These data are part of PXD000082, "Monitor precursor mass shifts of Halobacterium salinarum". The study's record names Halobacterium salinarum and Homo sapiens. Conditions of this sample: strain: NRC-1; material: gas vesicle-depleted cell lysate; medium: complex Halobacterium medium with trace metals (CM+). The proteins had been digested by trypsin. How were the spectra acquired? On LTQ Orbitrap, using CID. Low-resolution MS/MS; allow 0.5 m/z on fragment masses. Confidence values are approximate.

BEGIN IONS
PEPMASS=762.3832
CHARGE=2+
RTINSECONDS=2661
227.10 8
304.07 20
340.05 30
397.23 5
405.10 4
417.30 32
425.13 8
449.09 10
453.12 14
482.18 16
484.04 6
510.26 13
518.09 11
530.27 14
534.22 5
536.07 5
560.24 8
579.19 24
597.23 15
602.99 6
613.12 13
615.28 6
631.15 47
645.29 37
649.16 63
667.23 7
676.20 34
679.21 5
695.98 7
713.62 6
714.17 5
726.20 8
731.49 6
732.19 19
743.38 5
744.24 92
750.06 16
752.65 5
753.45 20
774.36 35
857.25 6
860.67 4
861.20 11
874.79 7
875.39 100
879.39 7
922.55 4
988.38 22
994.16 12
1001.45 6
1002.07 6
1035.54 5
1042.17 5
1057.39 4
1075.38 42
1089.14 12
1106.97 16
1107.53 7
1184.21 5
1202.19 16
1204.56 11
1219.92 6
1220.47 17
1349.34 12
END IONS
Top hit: ATFESITEDLIER (0.99)
PTMs: none | Molecular formula: C66H106N16O25 | Calculated mass: 1522.7515 Da | Bonds covered: 10 of 12 | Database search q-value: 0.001 | Protein match: Chaperone protein DnaK (dnaK, Q9HRY2) | Position in protein: 276-288 | Precursor neutral mass: 1522.752 Da | Stretches of unproven order: A1-T2, E12-R13
Ion assignments: y2 = 304.07, y3 = 417.30, b4 = 449.09, b5-H2O = 518.09, y4 = 530.27, b5 = 536.07, b6-H2O = 631.15, y5 = 645.29, b6 = 649.16, y11-H2O++ = 667.23, y11++ = 676.20, b7-H2O = 732.19, prec-H2O++ = 753.45, y6 = 774.36, y7-H2O = 857.25, y7 = 875.39, b8 = 879.39, y8 = 988.38, y9-H2O = 1057.39, y9 = 1075.38, b10 = 1107.53, y10 = 1204.56, b11 = 1220.47